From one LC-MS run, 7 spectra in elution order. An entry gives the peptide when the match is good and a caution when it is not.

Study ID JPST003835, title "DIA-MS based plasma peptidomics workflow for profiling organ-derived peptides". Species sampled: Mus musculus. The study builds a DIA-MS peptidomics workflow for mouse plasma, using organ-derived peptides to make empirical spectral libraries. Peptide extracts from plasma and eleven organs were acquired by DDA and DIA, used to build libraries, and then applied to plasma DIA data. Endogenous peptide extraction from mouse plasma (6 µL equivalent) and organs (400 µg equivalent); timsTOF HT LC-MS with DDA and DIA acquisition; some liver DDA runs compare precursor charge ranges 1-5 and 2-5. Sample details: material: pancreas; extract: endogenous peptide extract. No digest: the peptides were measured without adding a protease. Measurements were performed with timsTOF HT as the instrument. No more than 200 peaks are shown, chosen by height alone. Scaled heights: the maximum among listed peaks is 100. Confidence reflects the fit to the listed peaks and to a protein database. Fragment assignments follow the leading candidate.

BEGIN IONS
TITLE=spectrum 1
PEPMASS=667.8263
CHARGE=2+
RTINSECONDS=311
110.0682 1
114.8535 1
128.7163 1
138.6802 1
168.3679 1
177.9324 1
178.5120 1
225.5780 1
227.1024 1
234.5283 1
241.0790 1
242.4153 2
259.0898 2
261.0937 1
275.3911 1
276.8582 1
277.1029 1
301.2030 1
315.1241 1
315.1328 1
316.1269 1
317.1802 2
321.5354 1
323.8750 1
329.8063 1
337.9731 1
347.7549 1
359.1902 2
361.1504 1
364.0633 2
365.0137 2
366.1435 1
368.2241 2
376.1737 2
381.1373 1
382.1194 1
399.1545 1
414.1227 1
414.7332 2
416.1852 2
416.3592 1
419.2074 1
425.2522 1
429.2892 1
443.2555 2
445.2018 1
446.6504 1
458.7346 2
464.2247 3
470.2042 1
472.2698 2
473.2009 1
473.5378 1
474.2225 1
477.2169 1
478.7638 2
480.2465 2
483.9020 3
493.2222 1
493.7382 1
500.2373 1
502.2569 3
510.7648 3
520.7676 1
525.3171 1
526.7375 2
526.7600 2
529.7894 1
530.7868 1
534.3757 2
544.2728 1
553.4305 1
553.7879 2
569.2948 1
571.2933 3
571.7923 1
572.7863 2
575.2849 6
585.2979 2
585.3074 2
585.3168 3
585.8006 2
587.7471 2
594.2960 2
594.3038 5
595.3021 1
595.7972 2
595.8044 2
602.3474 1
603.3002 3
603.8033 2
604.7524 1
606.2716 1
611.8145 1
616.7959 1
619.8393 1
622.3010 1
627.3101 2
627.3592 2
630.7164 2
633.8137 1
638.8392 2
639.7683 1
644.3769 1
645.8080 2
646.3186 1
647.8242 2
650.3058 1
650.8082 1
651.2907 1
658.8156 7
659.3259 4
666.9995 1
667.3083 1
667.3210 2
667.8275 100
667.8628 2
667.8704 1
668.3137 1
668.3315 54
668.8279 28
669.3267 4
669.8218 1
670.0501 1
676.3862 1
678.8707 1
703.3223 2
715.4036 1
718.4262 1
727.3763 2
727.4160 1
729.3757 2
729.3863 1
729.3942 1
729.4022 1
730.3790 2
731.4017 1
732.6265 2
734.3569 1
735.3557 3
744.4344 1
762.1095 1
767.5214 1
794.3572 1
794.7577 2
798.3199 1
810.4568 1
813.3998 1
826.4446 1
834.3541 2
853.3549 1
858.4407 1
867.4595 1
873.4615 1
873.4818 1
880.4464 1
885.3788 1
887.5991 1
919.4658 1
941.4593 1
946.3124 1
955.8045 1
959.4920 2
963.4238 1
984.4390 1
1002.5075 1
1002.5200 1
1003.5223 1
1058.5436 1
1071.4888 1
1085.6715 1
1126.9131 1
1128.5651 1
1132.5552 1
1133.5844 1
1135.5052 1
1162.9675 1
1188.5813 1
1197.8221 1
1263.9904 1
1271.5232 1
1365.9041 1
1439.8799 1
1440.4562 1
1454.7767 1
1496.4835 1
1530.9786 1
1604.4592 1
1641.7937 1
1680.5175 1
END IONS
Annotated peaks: y2-18 259.0898, y2 277.1029, b3 315.1328, y3 376.1737, b4-17 399.1545, b4 416.1852, b5 473.2009, y4 477.2169, b9^2 480.2465, y9-17^2 502.2569, y9^2 510.7648, b10-18^2 520.7676, b10^2 529.7894, y10^2 575.2849, b11-18^2 585.2979, b11-18^2+i 585.8006, b11^2 594.2960, y5 606.2716, prec-18^2 658.8156, prec-17^2 659.3259, prec^2 667.8275, b7 729.4022, y6 734.3569, b8 858.4407, y8 919.4658, b9-18 941.4593, b9 959.4920, y9-18 1002.5200, y9-18+i 1003.5223, b10 1058.5436, y10-17 1132.5552
Best hit: GQETGKKETVEE
How sure: probable
PTMs: none; Monoisotopic mass: 1333.6361 Da; Mass error: +1.4 ppm; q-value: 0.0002; Source protein: Glycine--tRNA ligase (Gars1, Q9CZD3); Location: 718-729; Taxon: Mus musculus; Precursor neutral mass: 1333.638 Da; Order not fixed by the main ion series: G1-Q2

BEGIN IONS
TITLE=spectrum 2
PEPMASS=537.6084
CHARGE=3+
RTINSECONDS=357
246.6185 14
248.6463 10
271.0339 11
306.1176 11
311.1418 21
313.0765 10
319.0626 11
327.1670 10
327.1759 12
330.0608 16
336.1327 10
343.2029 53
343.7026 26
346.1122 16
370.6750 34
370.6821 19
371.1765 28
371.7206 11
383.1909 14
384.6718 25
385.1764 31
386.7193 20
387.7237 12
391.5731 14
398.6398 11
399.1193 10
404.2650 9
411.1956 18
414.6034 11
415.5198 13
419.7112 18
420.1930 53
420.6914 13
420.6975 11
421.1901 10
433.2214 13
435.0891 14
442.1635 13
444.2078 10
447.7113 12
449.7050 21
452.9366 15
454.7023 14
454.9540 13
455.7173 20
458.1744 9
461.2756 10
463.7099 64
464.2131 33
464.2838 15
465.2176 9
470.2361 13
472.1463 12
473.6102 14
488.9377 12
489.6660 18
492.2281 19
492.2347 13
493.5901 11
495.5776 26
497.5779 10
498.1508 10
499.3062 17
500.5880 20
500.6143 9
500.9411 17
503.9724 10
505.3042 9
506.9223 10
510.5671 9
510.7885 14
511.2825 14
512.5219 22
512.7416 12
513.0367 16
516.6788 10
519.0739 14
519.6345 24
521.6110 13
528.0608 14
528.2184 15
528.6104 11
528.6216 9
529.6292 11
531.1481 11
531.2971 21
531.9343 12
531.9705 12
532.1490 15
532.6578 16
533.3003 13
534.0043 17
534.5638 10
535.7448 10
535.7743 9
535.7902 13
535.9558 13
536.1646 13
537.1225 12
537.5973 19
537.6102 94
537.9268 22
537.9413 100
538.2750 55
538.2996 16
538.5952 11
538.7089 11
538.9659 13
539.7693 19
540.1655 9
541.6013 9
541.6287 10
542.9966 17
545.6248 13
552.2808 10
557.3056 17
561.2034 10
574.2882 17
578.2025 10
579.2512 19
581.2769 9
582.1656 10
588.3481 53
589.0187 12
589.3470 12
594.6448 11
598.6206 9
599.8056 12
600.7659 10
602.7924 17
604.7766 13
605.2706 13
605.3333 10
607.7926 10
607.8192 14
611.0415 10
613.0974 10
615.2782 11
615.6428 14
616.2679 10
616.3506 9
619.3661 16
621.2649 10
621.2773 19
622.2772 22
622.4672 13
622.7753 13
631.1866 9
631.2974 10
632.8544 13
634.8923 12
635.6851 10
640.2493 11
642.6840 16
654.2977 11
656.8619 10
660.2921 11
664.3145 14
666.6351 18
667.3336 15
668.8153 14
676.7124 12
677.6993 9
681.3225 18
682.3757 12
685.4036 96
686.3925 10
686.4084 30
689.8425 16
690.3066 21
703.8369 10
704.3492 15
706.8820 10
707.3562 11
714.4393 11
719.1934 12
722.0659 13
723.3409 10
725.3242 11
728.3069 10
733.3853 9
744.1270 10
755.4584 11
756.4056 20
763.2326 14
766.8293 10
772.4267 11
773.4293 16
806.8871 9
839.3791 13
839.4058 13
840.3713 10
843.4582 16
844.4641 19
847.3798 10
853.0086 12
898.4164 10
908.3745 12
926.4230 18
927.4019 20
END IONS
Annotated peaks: b4^2 246.6185, b5^2 311.1418, b3 336.1327, y6^2 343.2029, y6^2+i 343.7026, b6^2 384.6718, y7^2 386.7193, b7-18^2 411.1956, b7^2 420.1930, b7^2+i 420.6914, b7^2+i 420.6975, b7^2+2i 421.1901, REF internal 433.2214, b8-18^2 454.7023, b8^2 463.7099, b8^2+i 464.2131, b4 492.2281, prec-17^3 531.9343, prec^3 537.6102, prec^3+i 537.9413, prec^3+2i 538.2750, y5 588.3481, y5+i 589.3470, b11^2 604.7766, b5 621.2773, b12-17^2 660.2921, b12^2 668.8153, y6 685.4036, y6+i 686.4084, y12^2 706.8820, y7 772.4267, b7 839.3791, y8 843.4582, a8 898.4164, b8 926.4230
Best hit: (-17.03)-QSHREFASPGQQKK
How sure: secure
PTMs: cyclisation to pyroglutamate on the N-terminus; Monoisotopic mass: 1609.7961 Da; Mass error: +4.5 ppm; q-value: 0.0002; Source protein: Voltage-gated monoatomic cation channel TMEM109 (Tmem109, Q3UBX0); Location: 34-47; Taxon: Mus musculus; Precursor neutral mass: 1609.803 Da; Order not fixed by the main ion series: Q1-S2, G10-Q11

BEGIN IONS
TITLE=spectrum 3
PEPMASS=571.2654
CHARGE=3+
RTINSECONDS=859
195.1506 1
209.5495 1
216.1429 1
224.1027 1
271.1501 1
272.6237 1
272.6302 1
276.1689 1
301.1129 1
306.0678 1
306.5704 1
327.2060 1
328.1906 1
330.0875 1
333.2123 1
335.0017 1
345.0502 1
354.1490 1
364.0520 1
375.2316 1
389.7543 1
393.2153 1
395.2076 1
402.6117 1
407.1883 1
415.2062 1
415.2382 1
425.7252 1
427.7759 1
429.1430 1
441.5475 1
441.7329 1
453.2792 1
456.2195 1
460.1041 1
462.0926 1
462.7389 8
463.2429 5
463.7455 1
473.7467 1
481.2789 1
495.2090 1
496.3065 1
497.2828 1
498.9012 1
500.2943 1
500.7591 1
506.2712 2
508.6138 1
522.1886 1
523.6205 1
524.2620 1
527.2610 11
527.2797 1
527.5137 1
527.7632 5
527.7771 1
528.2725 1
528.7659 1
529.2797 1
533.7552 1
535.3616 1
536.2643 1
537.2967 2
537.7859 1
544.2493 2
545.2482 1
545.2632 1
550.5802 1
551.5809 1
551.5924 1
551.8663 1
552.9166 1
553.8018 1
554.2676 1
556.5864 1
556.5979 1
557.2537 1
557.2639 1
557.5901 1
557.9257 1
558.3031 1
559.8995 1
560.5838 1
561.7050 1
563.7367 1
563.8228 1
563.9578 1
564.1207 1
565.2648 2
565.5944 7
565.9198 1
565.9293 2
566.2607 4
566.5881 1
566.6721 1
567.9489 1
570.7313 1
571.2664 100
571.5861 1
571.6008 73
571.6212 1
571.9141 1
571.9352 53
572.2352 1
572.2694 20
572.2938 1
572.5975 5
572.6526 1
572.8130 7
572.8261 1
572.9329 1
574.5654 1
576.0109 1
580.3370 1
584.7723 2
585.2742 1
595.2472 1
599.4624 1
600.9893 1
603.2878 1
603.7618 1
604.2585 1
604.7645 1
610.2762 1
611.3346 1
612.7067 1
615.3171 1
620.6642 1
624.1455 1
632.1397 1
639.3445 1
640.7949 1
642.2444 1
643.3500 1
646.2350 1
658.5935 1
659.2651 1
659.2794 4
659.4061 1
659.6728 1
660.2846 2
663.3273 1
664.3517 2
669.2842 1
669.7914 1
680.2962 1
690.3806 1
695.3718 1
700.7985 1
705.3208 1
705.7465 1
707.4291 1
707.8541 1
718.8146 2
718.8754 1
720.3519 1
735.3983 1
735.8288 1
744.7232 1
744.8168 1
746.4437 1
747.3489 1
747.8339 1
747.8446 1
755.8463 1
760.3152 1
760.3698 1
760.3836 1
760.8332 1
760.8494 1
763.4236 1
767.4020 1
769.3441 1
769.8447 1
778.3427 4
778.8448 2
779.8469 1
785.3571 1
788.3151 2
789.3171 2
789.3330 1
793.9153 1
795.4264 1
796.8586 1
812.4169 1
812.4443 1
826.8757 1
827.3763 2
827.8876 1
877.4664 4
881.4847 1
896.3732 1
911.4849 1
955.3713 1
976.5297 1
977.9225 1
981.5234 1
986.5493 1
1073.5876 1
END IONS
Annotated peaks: a2 216.1429, b5^2 272.6302, y2 276.1689, GNE internal 301.1129, y3 375.2316, b4 415.2062, y7^2 462.7389, y7^2+i 463.2429, y7^2+2i 463.7455, y4 506.2712, y8^2 527.2610, y8^2+i 527.7632, b5 544.2493, b5+i 545.2482, prec-18^3 565.2648, prec-17^3 565.5944, prec-17^3+i 565.9293, prec-17^3+2i 566.2607, prec^3 571.2664, prec^3+i 571.6008, prec^3+2i 571.9352, prec^3+3i 572.2694, y9^2 584.7723, y9^2+i 585.2742, b10-17^2 595.2472, y5-18 603.2878, b10^2 603.7618, b10^2+i 604.2585, b10^2+2i 604.7645, y10-17^2 640.7949, b6-17 642.2444, b6 659.2794, b6+i 660.2846, b11^2 669.2842, b11^2+i 669.7914, b12^2 718.8146, y6-17 760.3836, b13-17^2 760.8332, b13^2 769.3441, y13-17^2 769.8447, y13^2 778.3427, y13^2+i 778.8448, b7 788.3151, b7+i 789.3171
Best hit: RSGNEDEFRDMVTR
How sure: secure
PTMs: none; Monoisotopic mass: 1710.7744 Da; Mass error: -0.0 ppm; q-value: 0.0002; Precursor neutral mass: 1710.774 Da; Order not fixed by the main ion series: S2-N4, F8-D10

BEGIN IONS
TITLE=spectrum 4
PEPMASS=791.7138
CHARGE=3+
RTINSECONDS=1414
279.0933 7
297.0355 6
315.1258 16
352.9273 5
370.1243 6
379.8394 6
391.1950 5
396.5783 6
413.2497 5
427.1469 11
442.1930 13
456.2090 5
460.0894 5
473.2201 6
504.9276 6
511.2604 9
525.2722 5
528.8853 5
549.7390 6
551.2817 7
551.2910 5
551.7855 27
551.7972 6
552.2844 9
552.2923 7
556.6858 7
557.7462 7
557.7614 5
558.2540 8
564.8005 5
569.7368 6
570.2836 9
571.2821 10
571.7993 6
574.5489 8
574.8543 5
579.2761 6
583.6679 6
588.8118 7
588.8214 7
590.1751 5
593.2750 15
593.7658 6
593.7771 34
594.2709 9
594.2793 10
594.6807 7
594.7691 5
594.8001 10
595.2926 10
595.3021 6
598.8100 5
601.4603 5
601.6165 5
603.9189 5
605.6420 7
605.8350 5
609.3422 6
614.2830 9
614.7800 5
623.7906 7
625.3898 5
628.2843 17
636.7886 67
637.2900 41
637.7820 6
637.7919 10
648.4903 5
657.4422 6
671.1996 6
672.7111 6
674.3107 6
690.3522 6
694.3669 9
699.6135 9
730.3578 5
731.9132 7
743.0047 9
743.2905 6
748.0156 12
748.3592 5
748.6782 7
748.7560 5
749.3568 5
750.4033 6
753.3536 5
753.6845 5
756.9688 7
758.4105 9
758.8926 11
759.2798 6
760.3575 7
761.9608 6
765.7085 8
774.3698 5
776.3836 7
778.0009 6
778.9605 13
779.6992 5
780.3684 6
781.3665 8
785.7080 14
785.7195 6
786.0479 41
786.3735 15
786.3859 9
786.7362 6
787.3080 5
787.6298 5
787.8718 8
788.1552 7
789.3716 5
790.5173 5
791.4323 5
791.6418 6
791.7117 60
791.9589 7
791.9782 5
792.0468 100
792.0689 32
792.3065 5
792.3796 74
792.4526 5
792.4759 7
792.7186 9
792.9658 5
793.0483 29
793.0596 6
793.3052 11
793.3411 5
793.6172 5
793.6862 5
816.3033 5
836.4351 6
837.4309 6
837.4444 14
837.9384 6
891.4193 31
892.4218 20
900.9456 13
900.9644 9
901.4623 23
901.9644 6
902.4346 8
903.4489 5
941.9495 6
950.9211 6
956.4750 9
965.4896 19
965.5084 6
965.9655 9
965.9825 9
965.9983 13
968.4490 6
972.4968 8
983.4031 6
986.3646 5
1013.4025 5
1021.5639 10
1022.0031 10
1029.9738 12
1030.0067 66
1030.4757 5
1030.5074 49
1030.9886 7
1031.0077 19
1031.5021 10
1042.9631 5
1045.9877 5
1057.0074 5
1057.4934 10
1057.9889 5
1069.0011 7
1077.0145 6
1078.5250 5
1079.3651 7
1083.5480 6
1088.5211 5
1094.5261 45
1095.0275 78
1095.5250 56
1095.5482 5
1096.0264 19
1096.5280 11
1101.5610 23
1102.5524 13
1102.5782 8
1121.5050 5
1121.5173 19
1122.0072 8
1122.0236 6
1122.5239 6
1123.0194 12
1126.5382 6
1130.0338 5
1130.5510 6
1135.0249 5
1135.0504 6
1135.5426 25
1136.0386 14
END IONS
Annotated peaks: b3 315.1258, GVQK internal 413.2497, b4-17 427.1469, y4 473.2201, y10^2 551.2817, b10^2 557.7462, y5 570.2836, b11^2 593.2750, y11^2 594.8001, y11^2+i 595.3021, b12-17^2 628.2843, b12^2 636.7886, b12^2+i 637.2900, b12^2+2i 637.7919, y13^2 694.3669, b7 759.2798, prec-18^3 785.7080, prec-17^3 786.0479, prec-17^3+i 786.3859, prec^3 791.7117, prec^3+i 792.0468, prec^3+2i 792.3796, prec^3+3i 792.7186, y16^2 836.4351, y8 891.4193, y8+i 892.4218, y17^2 900.9644, b17^2 902.4346, b18-18^2 941.9495, y18-18^2 956.4750, y18^2 965.4896, y19^2 1030.0067, y19^2+i 1030.5074, y19^2+2i 1031.0077, y19^2+3i 1031.5021, b20^2 1057.0074, y10-18 1083.5480, y20^2 1094.5261, y20^2+i 1095.0275, y20^2+2i 1095.5250, y20^2+3i 1096.0264, y10 1101.5610, b21^2 1121.5173, b21^2+i 1122.0236, b21^2+2i 1122.5239, b21^2+3i 1123.0194, y21^2 1130.0338
Best hit: NAEEEEGVQKASPLPHSPPDEL
How sure: secure
PTMs: none; Monoisotopic mass: 2372.1132 Da; Mass error: +2.7 ppm; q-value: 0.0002; Source protein: Protein canopy homolog 3 (Cnpy3, Q9DAU1); Location: 255-276; Taxon: Mus musculus; Precursor neutral mass: 2372.120 Da; Order not fixed by the main ion series: V8-Q9, P13-L14, P15-S17, P19-D20

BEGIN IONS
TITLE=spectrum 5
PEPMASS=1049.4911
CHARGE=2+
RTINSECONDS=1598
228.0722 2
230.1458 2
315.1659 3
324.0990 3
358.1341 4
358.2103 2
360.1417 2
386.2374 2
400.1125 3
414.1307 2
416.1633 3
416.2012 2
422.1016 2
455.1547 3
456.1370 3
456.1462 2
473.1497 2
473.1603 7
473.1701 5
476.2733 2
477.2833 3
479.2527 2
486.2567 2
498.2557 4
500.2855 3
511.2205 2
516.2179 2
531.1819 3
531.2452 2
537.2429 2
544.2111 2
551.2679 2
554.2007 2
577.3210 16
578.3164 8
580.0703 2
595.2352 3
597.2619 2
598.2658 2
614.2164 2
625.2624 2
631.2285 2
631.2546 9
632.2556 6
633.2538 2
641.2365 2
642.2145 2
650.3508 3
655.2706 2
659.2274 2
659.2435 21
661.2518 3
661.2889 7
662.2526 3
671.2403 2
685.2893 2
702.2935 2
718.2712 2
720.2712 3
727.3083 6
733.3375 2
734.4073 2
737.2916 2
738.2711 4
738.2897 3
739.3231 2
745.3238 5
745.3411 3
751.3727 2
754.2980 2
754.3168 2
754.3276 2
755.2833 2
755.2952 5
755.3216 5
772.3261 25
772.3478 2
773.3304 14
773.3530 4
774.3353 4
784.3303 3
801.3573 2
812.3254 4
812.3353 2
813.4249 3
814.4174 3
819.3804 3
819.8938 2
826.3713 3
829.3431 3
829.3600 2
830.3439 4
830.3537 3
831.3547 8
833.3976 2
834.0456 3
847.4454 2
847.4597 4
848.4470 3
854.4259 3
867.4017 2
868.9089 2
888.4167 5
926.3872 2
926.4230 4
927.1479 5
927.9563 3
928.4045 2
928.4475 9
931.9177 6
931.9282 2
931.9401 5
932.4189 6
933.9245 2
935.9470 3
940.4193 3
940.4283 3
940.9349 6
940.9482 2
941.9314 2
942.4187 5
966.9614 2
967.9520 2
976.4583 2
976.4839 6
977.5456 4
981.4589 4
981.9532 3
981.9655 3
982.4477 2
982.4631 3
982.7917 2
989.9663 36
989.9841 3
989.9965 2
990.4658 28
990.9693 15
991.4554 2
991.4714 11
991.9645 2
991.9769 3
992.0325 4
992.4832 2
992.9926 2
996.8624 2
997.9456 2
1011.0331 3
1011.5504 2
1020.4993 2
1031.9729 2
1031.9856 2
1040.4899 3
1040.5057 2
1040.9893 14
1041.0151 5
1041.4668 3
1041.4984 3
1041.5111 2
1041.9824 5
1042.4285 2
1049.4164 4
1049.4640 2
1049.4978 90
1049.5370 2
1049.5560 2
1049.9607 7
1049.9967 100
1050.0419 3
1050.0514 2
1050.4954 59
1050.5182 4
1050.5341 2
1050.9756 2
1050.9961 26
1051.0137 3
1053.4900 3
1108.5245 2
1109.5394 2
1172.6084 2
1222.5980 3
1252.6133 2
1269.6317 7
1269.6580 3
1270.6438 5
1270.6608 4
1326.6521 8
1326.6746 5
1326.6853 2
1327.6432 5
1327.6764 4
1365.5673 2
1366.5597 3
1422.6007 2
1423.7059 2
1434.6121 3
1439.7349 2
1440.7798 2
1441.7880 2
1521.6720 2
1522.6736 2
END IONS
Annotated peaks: b3 358.1341, GVTK internal 386.2374, b4-18 455.1547, b4-17 456.1370, b4 473.1603, y4 476.2733, PPNNN internal 537.2429, QNDW internal 544.2111, y5 577.3210, b5-18 641.2365, b5-17 642.2145, b5 659.2435, b6-18 754.3276, b6-17 755.2952, b6 772.3261, b6+i 773.3304, b6+2i 774.3353, a7 801.3573, b7-17 812.3254, y15^2 813.4249, b7 829.3431, b7+i 830.3537, y8 847.4597, b16-17^2 867.4017, b8 926.3872, y17^2 927.9563, b17-17^2 931.9177, b17-17^2+i 932.4189, b17^2 940.4283, b18-17^2 981.4589, b18-17^2+i 981.9532, b18-17^2+i 981.9655, b18-17^2+2i 982.4477, b18-17^2+2i 982.4631, b18^2 989.9663, b18^2+i 990.4658, b18^2+2i 990.9693, b18^2+3i 991.4714, prec-18^2 1040.4899, prec-17^2 1040.9893, prec-17^2+i 1041.4984, prec^2 1049.4978, y11 1172.6084, y12-17 1252.6133, y12 1269.6317, y12+i 1270.6438, y13 1326.6746, y13+i 1327.6764, b12 1365.5673, b13 1422.6007, y14 1439.7349, b14 1521.6720, b14+i 1522.6736
Best hit: DQNDWIGPPNNNGVTKEVT
How sure: secure
PTMs: none; Monoisotopic mass: 2096.9763 Da; Mass error: -4.1 ppm; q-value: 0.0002; Precursor neutral mass: 2096.968 Da; Order not fixed by the main ion series: D1-Q2, P9-N11, K16-E17

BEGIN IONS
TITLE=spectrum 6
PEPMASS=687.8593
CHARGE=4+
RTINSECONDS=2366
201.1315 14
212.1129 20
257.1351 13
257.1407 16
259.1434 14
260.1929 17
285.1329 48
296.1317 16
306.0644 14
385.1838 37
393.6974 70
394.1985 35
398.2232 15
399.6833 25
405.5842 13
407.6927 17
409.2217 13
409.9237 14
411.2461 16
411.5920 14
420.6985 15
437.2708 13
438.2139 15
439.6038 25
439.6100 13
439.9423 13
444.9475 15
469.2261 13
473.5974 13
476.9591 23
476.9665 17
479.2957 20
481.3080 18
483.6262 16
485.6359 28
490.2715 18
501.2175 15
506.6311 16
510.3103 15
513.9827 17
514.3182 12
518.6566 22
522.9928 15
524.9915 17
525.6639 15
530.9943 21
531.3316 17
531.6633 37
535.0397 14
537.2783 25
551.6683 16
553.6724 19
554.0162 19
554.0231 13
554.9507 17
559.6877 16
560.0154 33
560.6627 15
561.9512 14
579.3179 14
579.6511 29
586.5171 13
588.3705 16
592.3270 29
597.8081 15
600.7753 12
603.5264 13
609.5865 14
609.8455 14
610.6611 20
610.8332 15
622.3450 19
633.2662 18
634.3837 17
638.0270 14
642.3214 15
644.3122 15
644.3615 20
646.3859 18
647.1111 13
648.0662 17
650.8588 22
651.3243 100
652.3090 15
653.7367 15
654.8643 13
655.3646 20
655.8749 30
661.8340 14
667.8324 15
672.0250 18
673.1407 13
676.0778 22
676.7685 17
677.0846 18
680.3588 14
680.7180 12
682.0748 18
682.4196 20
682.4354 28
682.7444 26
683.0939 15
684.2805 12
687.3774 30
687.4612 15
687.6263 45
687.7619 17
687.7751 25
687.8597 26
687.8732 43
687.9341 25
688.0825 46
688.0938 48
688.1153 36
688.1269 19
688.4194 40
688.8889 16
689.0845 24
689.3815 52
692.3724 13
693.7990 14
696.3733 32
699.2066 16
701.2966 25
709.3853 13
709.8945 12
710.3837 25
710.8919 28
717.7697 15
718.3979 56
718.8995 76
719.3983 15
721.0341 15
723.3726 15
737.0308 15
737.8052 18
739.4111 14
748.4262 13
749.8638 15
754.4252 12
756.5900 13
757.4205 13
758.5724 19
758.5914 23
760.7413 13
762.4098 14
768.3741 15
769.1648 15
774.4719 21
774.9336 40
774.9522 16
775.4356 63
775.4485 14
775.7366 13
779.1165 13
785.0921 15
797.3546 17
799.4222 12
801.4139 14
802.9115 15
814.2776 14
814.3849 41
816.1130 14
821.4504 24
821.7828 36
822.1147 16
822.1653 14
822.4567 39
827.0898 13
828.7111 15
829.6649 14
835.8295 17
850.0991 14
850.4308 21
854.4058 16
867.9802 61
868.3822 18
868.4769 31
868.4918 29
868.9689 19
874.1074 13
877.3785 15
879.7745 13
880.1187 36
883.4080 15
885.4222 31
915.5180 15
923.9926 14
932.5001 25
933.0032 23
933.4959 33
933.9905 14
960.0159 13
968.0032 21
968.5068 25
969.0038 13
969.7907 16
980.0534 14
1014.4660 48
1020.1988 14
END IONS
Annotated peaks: y2 260.1929, b7^2 407.6927, b4 409.2217, b5 537.2783, b10^2 600.7753, y6 646.3859, b6 651.3243, prec^4 687.8597, y12-18^2 709.3853, y12^2 718.3979, y12^2+i 718.8995, y12^2+2i 719.3983, y7 774.4719, y13^2 774.9336, y13^2+i 775.4356, b7-17 797.3546, b7 814.3849, y21^3 850.0991, y21^3+i 850.4308, y14^2 867.9802, b8-17 868.3822, y14^2+i 868.4769, b8 885.4222, y15-17^2 923.9926, y15^2 932.5001, y15^2+i 933.0032, y16^2 968.0032, y16^2+i 968.5068, y16^2+2i 969.0038, b9 1014.4660
Best hit: ISAHQNYAEWLQEFKEKGSELLK
How sure: probable
PTMs: none; Monoisotopic mass: 2747.3919 Da; Mass error: +5.9 ppm; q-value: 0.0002; Source protein: Ribosome-binding protein 1 (Rrbp1, Q99PL5); Location: 1276-1298; Taxon: Mus musculus; Precursor neutral mass: 2747.408 Da; Order not fixed by the main ion series: I1-S2, A3-H4, Q12-E16, G18-L21, L22-K23

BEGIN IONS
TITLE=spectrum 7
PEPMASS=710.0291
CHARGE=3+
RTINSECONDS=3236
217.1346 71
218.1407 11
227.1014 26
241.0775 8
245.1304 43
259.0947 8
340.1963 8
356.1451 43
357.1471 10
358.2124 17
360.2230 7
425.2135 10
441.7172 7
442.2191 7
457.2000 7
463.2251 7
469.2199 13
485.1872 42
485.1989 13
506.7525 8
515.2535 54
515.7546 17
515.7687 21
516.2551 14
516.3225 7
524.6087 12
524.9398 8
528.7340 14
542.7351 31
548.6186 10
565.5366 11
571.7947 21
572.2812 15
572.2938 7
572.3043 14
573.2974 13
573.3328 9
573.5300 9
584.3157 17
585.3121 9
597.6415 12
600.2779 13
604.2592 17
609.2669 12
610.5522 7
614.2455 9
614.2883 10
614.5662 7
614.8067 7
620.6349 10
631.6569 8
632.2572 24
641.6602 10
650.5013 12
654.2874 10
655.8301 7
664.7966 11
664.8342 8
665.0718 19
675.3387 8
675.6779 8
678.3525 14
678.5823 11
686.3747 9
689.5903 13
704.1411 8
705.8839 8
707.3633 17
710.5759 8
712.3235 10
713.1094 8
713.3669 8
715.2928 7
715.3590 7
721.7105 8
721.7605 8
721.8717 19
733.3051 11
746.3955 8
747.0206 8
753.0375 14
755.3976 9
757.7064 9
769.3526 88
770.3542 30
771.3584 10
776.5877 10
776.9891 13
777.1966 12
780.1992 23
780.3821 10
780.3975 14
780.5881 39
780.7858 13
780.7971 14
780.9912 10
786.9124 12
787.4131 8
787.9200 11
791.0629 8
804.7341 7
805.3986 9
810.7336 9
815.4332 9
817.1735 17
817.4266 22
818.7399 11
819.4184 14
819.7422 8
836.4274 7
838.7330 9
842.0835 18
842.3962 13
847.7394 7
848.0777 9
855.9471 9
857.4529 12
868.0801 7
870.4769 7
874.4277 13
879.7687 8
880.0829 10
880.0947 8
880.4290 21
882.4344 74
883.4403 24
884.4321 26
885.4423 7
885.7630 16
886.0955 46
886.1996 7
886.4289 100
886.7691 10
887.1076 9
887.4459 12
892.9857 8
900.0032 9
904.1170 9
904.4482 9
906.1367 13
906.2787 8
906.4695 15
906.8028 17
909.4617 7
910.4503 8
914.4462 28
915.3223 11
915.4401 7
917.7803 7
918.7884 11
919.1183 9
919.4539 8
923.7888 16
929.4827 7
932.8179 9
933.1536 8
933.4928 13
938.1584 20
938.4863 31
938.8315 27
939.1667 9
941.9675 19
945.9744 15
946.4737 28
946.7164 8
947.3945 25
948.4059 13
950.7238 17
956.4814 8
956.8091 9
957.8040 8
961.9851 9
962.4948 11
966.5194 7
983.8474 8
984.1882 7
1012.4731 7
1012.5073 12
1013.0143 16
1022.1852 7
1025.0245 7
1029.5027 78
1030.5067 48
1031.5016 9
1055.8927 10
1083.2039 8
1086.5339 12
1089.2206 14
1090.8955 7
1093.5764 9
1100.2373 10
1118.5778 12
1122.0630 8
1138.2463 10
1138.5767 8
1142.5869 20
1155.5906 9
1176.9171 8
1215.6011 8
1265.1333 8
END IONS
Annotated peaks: b3-17 340.1963, y8^2 515.2535, y8^2+i 515.7546, y8^2+2i 516.2551, y9^2 571.7947, y9^2+i 572.2938, y11-18^2 655.8301, y11^2 664.8342, y6-17 769.3526, y6-17+i 770.3542, y6-17+2i 771.3584, b8 857.4529, y15^2 886.4289, y8-17 1012.4731, y8 1029.5027, y8+i 1030.5067, y8+2i 1031.5016, y9 1142.5869
Best hit: ISRNDITGELKDSKNFQY
How sure: uncertain
Precursor neutral mass: 2127.065 Da